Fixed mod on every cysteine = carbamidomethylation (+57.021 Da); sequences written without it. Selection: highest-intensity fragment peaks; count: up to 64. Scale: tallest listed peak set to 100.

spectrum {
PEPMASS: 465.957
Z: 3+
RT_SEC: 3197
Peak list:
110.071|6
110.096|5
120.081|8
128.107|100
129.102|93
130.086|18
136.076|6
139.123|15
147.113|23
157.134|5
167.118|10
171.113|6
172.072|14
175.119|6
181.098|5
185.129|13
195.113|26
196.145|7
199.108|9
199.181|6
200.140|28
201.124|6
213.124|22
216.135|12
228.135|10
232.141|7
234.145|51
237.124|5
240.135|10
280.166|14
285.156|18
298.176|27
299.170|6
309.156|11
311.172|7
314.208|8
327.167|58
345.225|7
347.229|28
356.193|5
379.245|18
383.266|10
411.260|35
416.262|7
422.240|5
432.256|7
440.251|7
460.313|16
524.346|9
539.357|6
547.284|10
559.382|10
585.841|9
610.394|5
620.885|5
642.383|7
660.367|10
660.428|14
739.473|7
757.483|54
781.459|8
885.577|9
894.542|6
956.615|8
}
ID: (+42.01)-LGNLAKPTVIISK
Reliability: 99%
Competing matches: none
Modified residues: acetylation on the N-terminus | From protein: Myelin P2 protein (PMP2, P02689) | Precursor neutral mass: 1394.849 Da
Assignments:
147.113 y1
234.145 y2
347.229 y3
460.313 y4
559.382 y5
660.428 y6
757.483 y7
379.245 y7++
885.577 y8
956.615 y9
620.885 y12++
213.124 b2
327.167 b3
440.251 b4
129.102 y1-H2O
130.086 y1-NH3
216.135 y2-H2O
739.473 y7-H2O
195.113 b2-H2O
309.156 b3-H2O
422.240 b4-H2O
128.107 a1
185.129 a2
299.170 a3
171.113 int PT-CO
172.072 int GN
181.098 int PT-H2O
199.108 int PT
200.140 int AK
201.124 int TV
228.135 int NL
280.166 int PTV-H2O
285.156 int GNL
298.176 int PTV
314.208 int TVI
356.193 int GNLA
411.260 int PTVI
524.346 int PTVII

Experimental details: Taxon: Homo sapiens. Recorded for this sample: clinical group: histologically normal; time: adult; material: spinal cord; extract: SDS-PAGE gel protein fractionation; method: gel fractionation, LTQ Orbitrap Elite; fraction: 21. Proteolytic enzyme: trypsin. How were the ions fragmented? By HCD.